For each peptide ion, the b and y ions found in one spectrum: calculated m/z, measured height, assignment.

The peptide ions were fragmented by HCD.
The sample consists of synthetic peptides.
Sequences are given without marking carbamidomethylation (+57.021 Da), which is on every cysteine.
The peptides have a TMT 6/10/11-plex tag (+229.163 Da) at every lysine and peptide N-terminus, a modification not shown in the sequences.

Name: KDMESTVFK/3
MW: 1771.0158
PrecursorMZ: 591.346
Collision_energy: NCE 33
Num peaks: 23
262.1757 10 y2++
294.2177 50 b1++
351.7312 999 b2++
376.2757 240 y1
417.2514 120 b3++
481.7727 390 b4++
523.3442 470 y2
525.2887 220 b5++
575.8126 450 b6++
587.4281 10 b1
622.4125 170 y3
625.3467 300 b7++
698.8810 70 b8++
702.4550 20 b2
723.4603 80 y4
810.4922 160 y5
939.5349 40 y6
962.5381 20 b4
1049.5702 10 b5
1070.5753 100 y7
1150.6178 20 b6
1185.6023 20 y8
1249.6863 20 b7

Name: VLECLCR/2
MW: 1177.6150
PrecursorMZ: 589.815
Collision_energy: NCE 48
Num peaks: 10
175.1190 719 y1
329.2386 999 b1
335.1496 130 y2
442.3227 729 b2
448.2337 60 y3
571.3653 769 b3
608.2643 150 y4
731.3959 110 b4
737.3069 40 y5
850.3910 60 y6

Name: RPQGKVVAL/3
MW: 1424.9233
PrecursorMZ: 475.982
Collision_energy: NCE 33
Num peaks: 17
132.1019 666 y1
193.6393 500 b1++
203.1390 999 y2
242.1657 55 b2++
302.2074 111 y3
306.1950 166 b3++
334.7057 111 b4++
386.2713 222 b1
408.2812 305 y6++
483.3241 111 b2
513.3347 111 b5++
520.8369 277 y8++
562.8688 277 b6++
612.4031 333 b7++
647.9216 250 b8++
815.5552 83 y6
1040.6665 83 y8

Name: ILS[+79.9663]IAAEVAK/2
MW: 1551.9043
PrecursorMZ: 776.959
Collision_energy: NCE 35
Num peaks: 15
343.2543 999 b1
376.2757 609 y1
447.3128 539 y2
456.3383 609 b2
546.3813 400 y3
675.4238 240 y4
746.4610 470 y5
807.4579 120 b5
817.4981 589 y6
878.4950 50 b6
930.5822 340 y7
1007.5376 50 b7
1106.6060 50 b8
1177.6431 30 b9
1210.6646 30 y9